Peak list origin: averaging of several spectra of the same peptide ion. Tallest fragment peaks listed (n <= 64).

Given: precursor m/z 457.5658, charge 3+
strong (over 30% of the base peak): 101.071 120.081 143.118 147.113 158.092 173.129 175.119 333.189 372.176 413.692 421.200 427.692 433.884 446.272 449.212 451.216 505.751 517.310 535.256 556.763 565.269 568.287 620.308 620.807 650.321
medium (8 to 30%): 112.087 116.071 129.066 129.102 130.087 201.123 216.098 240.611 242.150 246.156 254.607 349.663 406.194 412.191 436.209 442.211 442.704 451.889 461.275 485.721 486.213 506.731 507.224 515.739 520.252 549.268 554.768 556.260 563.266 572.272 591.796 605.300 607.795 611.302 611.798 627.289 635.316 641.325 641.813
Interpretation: AGIVEFAQALSAR with a potassium ion in place of a proton (+37.956 Da); the site is not settled
Estimated probability: 0.99
Also possible: none
Protein: Bifunctional purine biosynthesis protein PurH (purH, P15639) | Protein positions: 18-30 | Organism: Escherichia coli
Assigned peaks: [(175.119, "y1"), (246.156, "y2"), (333.189, "y3"), (446.272, "y4"), (517.310, "y5"), (515.739, "y9(2+)"), (565.269, "y10(2+)"), (650.321, "y12(2+)"), (433.884, "y12(3+)"), (129.066, "b2"), (242.150, "b3"), (158.092, "y1-NH3"), (506.731, "y9-H2O(2+)"), (507.224, "y9-NH3(2+)"), (556.763, "y10-NH3(2+)"), (641.325, "y12-H2O(2+)"), (641.813, "y12-NH3(2+)"), (101.071, "a2"), (451.889, "precursor-NH3(3+)"), (112.087, "immonium R-NH3"), (120.081, "immonium F")]

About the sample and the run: Species of origin: Escherichia coli. Fragment ions were generated by HCD.